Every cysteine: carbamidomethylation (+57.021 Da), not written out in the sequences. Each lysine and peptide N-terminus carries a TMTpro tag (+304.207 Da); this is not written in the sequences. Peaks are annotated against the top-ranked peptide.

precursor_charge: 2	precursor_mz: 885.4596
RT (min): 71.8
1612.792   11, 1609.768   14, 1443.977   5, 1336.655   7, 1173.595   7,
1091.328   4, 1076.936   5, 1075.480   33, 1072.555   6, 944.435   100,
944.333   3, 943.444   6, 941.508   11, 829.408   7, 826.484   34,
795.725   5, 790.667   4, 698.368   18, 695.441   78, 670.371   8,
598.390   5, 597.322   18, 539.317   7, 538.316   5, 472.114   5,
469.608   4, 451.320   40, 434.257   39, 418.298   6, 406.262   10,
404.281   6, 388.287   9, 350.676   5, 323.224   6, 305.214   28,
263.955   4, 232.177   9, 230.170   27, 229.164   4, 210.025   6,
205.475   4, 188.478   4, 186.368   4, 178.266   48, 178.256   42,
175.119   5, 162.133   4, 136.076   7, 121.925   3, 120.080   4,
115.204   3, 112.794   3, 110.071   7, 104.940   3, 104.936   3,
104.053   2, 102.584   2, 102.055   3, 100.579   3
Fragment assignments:
* 451.320 = y1
* 598.390 = y2
* 695.441 = y3
* 826.484 = y4
* 941.508 = y5
* 1072.555 = y6
* 1173.595 = y7
* 1336.655 = y8
* 434.257 = b1
* 597.322 = b2
* 698.368 = b3
* 829.408 = b4
* 944.435 = b5
* 1075.480 = b6
* 406.262 = a1
* 670.371 = a3
* 102.055 = Imm-E
* 104.053 = Imm-M
* 120.080 = Imm-F
* 136.076 = Imm-Y
* 305.214 = intact tag
Putative IDs: {"EYTMDMPFK": "99%"}
Formula: C68[13C]14H126N12[15N]4O22S2 | Precursor error: +1.2 ppm | Matched intensity: 61% | Bond coverage: 8 of 8 | Protein: Leukocyte elastase inhibitor (Serpinb9, O08797) | Residues: 178-186 | Organism: Mus musculus | Measured neutral mass: 1768.905 Da | Residues the ladder does not order: none

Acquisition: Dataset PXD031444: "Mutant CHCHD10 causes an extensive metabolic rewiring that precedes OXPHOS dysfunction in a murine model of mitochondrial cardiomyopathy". Species: Mus musculus. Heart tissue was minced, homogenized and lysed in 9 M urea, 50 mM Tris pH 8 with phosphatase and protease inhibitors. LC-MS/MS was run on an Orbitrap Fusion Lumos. The protease used was trypsin. Which instrument and fragmentation? Orbitrap Fusion Lumos and HCD.